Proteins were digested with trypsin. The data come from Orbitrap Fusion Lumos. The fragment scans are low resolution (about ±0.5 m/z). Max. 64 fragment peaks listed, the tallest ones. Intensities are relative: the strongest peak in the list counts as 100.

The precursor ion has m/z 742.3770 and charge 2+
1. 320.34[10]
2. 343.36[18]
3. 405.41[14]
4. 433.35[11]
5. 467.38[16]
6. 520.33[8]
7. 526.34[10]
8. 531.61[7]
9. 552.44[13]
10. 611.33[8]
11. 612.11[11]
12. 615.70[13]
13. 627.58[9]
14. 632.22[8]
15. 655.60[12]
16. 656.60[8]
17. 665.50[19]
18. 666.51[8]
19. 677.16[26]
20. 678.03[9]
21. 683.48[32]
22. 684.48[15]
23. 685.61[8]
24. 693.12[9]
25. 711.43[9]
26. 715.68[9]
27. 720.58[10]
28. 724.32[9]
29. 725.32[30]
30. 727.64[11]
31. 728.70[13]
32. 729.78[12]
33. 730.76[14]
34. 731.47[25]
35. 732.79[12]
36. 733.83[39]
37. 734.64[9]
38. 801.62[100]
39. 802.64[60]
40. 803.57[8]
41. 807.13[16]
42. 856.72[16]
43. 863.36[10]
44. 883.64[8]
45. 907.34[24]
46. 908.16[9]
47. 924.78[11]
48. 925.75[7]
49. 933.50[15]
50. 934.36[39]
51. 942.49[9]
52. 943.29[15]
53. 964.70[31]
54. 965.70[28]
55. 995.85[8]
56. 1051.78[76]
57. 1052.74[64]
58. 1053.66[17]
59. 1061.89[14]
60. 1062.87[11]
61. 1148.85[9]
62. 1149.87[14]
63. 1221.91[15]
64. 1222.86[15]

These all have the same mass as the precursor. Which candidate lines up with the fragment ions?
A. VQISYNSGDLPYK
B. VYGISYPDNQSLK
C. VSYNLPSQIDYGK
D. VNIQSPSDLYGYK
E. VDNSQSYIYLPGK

Which one? B, VYGISYPDNQSLK. Matched b and y ions: 3 for A, 11 for B, 3 for C, 2 for D and 2 for E.

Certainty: firm
Labelled peaks: [(801.62, "y7+"), (1051.78, "y9+"), (1052.74, "y9+ iso1"), (802.64, "y7+ iso1"), (733.83, "p-H2O++"), (683.48, "b6+"), (964.70, "y8+"), (665.50, "b6-H2O+"), (1221.91, "y11+"), (1222.86, "y11+ iso1"), (684.48, "b6+ iso1"), (405.41, "a4+"), (433.35, "b4+"), (320.34, "b3+"), (693.12, "y12++"), (520.33, "b5+"), (611.33, "y11++")]